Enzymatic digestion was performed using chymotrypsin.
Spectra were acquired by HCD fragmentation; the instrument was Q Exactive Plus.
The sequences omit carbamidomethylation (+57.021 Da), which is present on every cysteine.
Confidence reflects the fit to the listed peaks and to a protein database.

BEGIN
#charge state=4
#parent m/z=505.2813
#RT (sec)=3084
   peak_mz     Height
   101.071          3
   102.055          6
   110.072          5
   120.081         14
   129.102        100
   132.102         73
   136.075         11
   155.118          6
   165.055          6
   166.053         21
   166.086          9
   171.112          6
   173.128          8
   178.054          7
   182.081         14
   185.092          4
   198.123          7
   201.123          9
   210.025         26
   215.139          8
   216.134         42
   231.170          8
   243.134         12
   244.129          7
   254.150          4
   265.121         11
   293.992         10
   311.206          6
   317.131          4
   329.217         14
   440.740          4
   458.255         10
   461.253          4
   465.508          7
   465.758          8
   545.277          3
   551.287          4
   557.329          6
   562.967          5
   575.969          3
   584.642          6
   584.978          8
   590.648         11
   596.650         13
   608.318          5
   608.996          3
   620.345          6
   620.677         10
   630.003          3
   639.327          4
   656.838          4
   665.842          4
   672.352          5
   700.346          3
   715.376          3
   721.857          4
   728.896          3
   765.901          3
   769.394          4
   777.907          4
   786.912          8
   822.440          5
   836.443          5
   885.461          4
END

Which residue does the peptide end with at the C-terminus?
Leucine or isoleucine [L/I].

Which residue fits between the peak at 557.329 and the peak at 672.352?
The difference is 115.023, which corresponds to aspartate (D), residue mass 115.027.

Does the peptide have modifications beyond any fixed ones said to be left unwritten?
Modified: yes (deamidation on N8).

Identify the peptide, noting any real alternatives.
SKIEVDKN[Deamidated]GKDLKETTVL
Estimated probability: 0.85
Alternatives: none

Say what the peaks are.
102.055 = E immonium, 132.102 = y1, 198.123 = b2-H2O, 216.134 = b2, 231.170 = y2, 311.206 = b3-H2O, 329.217 = b3, 458.255 = b4, 557.329 = b5, 562.967 = b15^3, 596.650 = b16^3, 608.318 = b11^2, 672.352 = b6, 728.896 = b13^2, 836.443 = y15-H2O^2, 885.461 = b16-H2O^2

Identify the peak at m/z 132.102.
At m/z 132.102 the ion is y1, which denotes the last residue (L), charge 1+.

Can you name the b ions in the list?
b2, b3, b4, b5, b6, b11, b13, b15 and b16.

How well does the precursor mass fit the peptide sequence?
With a calculated m/z of 505.2809, the error comes to +0.9 ppm.

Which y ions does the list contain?
y1 and y2.